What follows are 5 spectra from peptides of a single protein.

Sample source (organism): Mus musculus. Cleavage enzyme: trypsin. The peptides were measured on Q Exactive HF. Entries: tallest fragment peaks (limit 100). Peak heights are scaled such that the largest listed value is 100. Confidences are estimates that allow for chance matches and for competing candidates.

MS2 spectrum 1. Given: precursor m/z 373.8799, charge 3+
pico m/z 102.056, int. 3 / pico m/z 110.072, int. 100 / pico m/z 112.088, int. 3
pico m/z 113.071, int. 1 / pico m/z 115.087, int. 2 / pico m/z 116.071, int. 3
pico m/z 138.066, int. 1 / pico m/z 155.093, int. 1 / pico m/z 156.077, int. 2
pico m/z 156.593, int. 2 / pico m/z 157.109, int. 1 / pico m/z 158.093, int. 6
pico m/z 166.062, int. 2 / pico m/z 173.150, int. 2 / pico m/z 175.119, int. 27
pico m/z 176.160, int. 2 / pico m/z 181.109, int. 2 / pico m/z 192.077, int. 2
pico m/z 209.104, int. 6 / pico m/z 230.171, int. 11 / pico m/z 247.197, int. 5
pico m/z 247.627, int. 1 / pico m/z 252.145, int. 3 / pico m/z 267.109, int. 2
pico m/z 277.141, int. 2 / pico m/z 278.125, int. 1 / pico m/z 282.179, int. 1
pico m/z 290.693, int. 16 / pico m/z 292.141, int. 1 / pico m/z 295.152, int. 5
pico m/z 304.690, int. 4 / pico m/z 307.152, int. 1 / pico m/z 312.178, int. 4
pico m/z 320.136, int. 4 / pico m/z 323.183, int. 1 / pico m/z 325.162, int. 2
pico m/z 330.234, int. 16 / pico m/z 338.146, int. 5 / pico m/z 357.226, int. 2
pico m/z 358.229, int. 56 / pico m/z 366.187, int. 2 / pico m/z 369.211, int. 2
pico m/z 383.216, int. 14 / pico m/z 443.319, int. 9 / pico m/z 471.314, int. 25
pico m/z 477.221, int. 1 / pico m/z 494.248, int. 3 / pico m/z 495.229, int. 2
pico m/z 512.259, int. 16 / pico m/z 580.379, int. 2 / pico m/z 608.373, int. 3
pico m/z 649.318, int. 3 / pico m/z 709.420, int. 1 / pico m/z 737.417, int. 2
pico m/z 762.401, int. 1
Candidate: [TMT6plex]-QLHEAHR
Confidence: 99%
Close rivals: none close
Ions assigned: 102.056 immonium E, 110.072 immonium H, 112.088 immonium R-17, 156.593 y2^2, 157.109 y1-18, 158.093 y1-17, 175.119 y1, 181.109 AH-28 internal, 209.104 AH internal, 230.171 intact tag, 247.627 y4-18^2, 267.109 HE internal, 295.152 y2-17, 304.690 b3^2, 312.178 y2, 320.136 HEA-18 internal, 325.162 y5^2, 330.234 a1, 338.146 HEA internal, 358.229 b1, 366.187 y3-17, 369.211 b4^2, 383.216 y3, 443.319 a2, 471.314 b2, 494.248 y4-18, 495.229 y4-17, 512.259 y4, 580.379 a3, 608.373 b3, 649.318 y5, 709.420 a4, 737.417 b4, 762.401 y6

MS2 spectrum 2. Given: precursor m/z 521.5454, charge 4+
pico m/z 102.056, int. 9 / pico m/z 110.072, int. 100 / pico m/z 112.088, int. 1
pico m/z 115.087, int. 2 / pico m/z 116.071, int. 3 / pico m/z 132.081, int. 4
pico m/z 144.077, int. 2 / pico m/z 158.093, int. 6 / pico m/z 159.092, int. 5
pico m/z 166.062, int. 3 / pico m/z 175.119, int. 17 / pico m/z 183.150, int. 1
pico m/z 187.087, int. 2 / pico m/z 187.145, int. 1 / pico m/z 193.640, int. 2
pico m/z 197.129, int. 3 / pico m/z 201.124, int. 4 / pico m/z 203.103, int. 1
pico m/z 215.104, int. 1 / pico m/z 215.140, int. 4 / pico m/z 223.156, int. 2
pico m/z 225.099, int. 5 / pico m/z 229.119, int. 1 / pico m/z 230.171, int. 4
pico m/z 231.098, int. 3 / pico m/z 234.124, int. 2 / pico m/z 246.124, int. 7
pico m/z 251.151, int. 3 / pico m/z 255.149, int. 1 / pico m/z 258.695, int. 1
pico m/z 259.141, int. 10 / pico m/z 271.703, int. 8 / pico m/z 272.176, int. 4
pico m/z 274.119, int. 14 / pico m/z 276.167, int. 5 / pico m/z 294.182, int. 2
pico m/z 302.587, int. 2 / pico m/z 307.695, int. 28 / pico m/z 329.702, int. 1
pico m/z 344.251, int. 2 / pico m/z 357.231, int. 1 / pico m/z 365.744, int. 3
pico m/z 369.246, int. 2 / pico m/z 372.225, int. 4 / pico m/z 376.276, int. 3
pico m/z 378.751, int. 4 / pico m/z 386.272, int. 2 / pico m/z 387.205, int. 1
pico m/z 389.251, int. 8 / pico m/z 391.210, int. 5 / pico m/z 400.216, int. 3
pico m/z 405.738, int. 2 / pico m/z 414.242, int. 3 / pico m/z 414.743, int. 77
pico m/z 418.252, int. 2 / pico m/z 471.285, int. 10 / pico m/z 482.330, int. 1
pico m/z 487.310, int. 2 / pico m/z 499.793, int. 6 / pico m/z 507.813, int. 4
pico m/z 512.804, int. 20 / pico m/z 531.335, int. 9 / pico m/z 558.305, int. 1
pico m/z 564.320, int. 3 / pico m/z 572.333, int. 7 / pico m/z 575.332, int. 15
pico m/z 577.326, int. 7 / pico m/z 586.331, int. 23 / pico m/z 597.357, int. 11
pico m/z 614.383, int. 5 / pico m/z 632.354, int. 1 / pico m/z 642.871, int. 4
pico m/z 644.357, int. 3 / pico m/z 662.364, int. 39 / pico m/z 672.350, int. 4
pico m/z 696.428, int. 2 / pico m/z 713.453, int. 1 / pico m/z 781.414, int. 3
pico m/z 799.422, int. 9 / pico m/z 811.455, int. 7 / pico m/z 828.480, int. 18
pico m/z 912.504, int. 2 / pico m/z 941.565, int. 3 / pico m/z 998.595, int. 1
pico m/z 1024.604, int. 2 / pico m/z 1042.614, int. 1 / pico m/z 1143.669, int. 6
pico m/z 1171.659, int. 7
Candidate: [TMT6plex]-RLDVDITELHSWITR
Confidence: 99%
Close rivals: none close
Ions assigned: 102.056 immonium E, 110.072 immonium H, 112.088 immonium R-17, 158.093 y1-17, 159.092 immonium W, 175.119 y1, 187.145 IT-28 internal, 193.640 b1^2, 197.129 IT-18 internal, 201.124 LD-28 internal, 203.103 TE-28 internal, 215.104 DV internal, 215.140 IT internal, 223.156 LH-28 internal, 225.099 HS internal, 229.119 LD internal, 230.171 intact tag, 231.098 TE internal, 246.124 SW-28 internal, 251.151 LH internal, 259.141 y2-17, 274.119 SW internal, 276.167 y2, 307.695 b3^2, 357.231 b4^2, 372.225 y3-17, 386.272 b1, 387.205 SWI internal, 389.251 y3, 391.210 y6-18^2, 400.216 y6^2, 405.738 b5-18^2, 414.743 b5^2, 471.285 b6^2, 482.330 b2-17, 512.804 b7-18^2, 558.305 y4-17, 575.332 y4, 577.326 b8-18^2, 586.331 b8^2, 597.357 b3-17, 614.383 b3, 642.871 b9^2, 644.357 y5-18, 662.364 y5, 696.428 b4-17, 713.453 b4, 781.414 y6-18, 799.422 y6, 811.455 b5-17, 828.480 b5, 912.504 y7, 941.565 b6, 1024.604 b7-18, 1042.614 b7, 1171.659 b8

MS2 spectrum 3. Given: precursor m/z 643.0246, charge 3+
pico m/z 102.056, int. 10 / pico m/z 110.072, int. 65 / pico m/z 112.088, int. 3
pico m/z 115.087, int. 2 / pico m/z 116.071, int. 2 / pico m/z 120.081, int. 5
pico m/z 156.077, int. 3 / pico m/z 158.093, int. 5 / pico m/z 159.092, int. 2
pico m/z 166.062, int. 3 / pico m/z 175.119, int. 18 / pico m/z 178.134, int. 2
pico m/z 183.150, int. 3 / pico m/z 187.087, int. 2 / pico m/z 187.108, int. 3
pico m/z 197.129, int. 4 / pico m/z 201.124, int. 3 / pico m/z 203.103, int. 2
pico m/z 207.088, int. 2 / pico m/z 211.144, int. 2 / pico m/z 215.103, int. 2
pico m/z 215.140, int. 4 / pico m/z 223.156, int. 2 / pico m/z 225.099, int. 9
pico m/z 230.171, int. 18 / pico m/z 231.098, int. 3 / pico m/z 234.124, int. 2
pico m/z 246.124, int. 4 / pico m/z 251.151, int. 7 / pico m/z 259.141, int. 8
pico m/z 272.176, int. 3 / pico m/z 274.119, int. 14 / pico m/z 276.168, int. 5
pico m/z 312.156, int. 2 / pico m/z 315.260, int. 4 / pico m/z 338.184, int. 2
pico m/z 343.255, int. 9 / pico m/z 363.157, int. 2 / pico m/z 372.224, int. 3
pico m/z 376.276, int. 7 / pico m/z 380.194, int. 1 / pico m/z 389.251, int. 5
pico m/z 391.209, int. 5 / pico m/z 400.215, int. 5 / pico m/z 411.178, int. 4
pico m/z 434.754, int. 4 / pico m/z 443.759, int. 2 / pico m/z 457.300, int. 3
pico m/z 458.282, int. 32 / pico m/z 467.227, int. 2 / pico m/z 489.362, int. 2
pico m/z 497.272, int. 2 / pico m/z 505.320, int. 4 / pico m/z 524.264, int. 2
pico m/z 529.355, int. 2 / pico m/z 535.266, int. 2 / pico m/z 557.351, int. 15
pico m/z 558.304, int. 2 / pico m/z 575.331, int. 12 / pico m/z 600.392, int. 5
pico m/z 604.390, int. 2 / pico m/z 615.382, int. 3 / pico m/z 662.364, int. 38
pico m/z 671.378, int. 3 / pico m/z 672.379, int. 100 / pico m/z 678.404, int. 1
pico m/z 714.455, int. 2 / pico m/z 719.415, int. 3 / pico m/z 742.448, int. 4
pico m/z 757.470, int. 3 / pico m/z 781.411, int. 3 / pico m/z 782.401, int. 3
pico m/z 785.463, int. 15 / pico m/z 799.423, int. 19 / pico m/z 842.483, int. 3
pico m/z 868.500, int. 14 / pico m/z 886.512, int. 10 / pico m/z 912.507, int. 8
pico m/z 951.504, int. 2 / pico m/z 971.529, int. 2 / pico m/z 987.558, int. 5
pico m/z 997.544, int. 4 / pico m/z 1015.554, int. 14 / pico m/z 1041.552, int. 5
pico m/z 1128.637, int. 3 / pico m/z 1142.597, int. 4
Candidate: [TMT6plex]-LDVDITELHSWITR
Confidence: 99%
Close rivals: none close
Ions assigned: 102.056 immonium E, 110.072 immonium H, 112.088 immonium R-17, 158.093 y1-17, 159.092 immonium W, 175.119 y1, 187.108 DV-28 internal, 197.129 IT-18 internal, 203.103 TE-28 internal, 207.088 HS-18 internal, 215.103 DV internal, 215.140 IT internal, 223.156 LH-28 internal, 225.099 HS internal, 230.171 intact tag, 231.098 TE internal, 246.124 SW-28 internal, 251.151 LH internal, 259.141 y2-17, 274.119 SW internal, 276.168 y2, 315.260 a1, 338.184 LHS internal, 343.255 b1, 372.224 y3-17, 380.194 ELH internal, 389.251 y3, 391.209 y6-18^2, 400.215 y6^2, 411.178 HSW internal, 458.282 b2, 467.227 ELHS internal, 524.264 LHSW internal, 529.355 a3, 557.351 b3, 558.304 y4-17, 575.331 y4, 662.364 y5, 672.379 b4, 757.470 a5, 781.411 y6-18, 782.401 y6-17, 785.463 b5, 799.423 y6, 868.500 b6-18, 886.512 b6, 912.507 y7, 987.558 a7, 997.544 b7-18, 1015.554 b7, 1041.552 y8, 1128.637 b8, 1142.597 y9

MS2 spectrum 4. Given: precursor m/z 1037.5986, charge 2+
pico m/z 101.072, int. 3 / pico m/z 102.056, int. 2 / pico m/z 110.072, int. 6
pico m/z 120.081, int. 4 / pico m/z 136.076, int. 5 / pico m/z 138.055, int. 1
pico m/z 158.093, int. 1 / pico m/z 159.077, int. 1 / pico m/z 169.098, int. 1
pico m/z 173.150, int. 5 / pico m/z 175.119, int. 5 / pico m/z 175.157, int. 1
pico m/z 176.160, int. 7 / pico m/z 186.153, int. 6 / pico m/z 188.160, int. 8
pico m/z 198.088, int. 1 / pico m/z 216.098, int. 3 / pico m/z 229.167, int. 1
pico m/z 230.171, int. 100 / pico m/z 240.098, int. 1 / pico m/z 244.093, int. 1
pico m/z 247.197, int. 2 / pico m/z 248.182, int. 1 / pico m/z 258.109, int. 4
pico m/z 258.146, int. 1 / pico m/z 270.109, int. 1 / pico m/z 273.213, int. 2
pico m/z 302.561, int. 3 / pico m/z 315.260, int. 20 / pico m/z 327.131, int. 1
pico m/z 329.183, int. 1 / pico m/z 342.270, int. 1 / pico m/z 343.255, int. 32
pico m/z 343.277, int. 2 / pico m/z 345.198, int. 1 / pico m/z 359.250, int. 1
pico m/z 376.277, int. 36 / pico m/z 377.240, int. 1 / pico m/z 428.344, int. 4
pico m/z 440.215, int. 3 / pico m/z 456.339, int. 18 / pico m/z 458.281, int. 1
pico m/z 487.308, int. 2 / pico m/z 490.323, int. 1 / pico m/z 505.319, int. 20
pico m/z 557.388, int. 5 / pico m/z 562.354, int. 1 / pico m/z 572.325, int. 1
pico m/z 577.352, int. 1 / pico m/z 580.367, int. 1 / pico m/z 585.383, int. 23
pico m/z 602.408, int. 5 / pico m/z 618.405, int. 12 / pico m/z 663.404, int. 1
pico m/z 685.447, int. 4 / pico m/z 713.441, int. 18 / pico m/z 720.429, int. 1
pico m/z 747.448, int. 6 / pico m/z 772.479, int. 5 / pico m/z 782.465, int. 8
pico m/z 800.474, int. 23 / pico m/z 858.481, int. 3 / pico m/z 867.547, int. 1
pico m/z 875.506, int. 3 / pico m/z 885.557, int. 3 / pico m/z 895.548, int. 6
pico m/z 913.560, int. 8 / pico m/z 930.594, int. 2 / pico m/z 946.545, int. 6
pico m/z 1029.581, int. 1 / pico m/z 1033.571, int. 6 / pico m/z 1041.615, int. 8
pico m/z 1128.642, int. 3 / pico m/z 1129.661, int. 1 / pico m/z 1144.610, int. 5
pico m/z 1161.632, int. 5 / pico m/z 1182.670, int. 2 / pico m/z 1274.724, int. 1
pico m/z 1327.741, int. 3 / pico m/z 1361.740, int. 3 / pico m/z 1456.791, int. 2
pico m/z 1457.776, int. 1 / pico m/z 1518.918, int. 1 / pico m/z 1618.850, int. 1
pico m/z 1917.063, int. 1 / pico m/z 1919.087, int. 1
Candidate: [TMT6plex]-LLEQSIQSAQEIEK[TMT6plex]
Confidence: 99%
Close rivals: none close
Ions assigned: 101.072 immonium Q, 102.056 immonium E, 159.077 SA internal, 198.088 QS-18 internal, 216.098 QS internal, 230.171 intact tag, 240.098 EQ-18 internal, 258.109 EQ internal, 315.260 a1, 329.183 QSI internal, 343.255 b1, 359.250 y1-17, 376.277 y1, 428.344 a2, 456.339 b2, 487.308 y2-18, 505.319 y2, 557.388 a3, 585.383 b3, 618.405 y3, 685.447 a4, 713.441 b4, 747.448 y4, 772.479 a5, 782.465 b5-18, 800.474 b5, 858.481 y5-17, 875.506 y5, 885.557 a6, 895.548 b6-18, 913.560 b6, 946.545 y6, 1033.571 y7, 1041.615 b7, 1128.642 b8, 1144.610 y8-17, 1161.632 y8, 1182.670 b9-17, 1274.724 y9, 1327.741 b10, 1361.740 y10, 1456.791 b11, 1618.850 y12

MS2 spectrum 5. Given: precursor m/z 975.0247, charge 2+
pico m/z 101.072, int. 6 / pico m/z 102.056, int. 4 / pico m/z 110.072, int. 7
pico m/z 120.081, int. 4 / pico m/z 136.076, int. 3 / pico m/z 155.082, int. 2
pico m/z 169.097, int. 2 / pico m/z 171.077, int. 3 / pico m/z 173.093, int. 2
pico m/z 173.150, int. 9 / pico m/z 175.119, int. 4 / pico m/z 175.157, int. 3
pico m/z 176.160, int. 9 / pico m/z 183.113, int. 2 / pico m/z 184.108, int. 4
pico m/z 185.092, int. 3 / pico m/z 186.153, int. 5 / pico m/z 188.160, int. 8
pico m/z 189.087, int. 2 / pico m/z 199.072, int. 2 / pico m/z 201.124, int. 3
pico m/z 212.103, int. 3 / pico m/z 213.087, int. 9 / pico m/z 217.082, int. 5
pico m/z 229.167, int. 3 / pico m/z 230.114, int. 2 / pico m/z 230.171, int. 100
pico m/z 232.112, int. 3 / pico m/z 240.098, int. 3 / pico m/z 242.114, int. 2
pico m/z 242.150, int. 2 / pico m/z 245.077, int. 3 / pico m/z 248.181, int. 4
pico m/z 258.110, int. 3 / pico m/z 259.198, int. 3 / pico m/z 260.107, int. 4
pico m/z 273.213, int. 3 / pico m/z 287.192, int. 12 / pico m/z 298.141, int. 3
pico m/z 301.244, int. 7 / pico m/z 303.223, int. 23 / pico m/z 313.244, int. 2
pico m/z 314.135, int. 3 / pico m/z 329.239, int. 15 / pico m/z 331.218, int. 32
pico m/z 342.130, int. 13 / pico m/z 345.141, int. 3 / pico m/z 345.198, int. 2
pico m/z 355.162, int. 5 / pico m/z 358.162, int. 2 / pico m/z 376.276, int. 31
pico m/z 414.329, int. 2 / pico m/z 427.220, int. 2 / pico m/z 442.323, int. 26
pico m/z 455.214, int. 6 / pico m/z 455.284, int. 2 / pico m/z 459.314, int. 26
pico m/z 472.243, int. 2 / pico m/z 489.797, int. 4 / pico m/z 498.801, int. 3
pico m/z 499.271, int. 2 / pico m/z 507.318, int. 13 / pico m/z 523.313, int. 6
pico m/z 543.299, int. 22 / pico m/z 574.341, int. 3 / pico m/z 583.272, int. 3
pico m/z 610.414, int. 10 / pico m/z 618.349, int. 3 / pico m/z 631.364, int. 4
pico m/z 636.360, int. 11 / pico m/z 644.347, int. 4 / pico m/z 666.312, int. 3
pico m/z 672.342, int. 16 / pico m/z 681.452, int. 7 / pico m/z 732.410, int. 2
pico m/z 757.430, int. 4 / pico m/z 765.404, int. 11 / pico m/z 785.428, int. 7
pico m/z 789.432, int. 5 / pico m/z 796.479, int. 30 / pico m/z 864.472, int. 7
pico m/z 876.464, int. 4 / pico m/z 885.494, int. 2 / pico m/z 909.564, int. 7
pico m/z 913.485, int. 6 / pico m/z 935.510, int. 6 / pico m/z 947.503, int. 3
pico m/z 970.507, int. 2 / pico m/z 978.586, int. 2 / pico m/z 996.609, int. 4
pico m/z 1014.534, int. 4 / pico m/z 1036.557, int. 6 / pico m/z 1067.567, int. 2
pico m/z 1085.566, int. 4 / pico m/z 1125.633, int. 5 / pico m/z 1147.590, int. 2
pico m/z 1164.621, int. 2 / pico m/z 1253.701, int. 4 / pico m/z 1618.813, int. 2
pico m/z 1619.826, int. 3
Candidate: [TMT6plex]-TPDELQTAVEEMK[TMT6plex]
Confidence: 99%
Close rivals: none close
Ions assigned: 101.072 immonium Q, 102.056 immonium E, 230.171 intact tag, 303.223 a1, 331.218 b1, 342.130 PDE internal, 358.162 DEL internal, 376.276 y1, 455.214 PDEL internal, 472.243 ELQT internal, 507.318 y2, 543.299 b3, 583.272 PDELQ internal, 618.349 y3-18, 636.360 y3, 644.347 a4, 672.342 b4, 757.430 a5, 765.404 y4, 785.428 b5, 864.472 y5, 885.494 a6, 913.485 b6, 935.510 y6, 1014.534 b7, 1036.557 y7, 1067.567 b8-18, 1085.566 b8, 1147.590 y8-17, 1164.621 y8, 1618.813 y12, 1619.826 y12 13C

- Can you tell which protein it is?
  Dystrophin (Dmd, P11531).